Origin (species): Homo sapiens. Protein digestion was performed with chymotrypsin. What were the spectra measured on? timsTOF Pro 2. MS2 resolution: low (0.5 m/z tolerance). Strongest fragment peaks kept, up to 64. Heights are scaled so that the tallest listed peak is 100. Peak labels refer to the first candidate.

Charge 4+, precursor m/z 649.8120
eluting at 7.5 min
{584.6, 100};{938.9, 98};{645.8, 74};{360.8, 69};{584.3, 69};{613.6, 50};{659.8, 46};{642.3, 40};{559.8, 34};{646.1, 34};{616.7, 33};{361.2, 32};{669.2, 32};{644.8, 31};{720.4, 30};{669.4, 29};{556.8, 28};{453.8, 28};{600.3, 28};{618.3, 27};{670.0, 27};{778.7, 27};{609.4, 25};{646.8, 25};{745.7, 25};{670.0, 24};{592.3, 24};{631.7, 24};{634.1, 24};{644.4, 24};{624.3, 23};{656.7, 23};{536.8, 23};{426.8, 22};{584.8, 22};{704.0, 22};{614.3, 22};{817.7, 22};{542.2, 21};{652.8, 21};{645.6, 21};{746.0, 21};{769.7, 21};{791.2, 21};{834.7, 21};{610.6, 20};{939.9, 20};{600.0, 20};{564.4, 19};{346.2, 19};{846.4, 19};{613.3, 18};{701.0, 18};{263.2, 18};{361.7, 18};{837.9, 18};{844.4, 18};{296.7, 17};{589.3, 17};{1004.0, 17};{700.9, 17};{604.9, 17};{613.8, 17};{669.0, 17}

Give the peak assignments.
263.2: y2
296.7: b5++
360.8: b6++
453.8: b8++
559.8: y9++
592.3: b5
652.8: y11++
669.2: y18+++
720.4: b6
938.9: y17++

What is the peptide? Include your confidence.
ARHNLKDAGEAEEGKRDKNDVDE 0.99

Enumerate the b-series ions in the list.
b5, b6 and b8.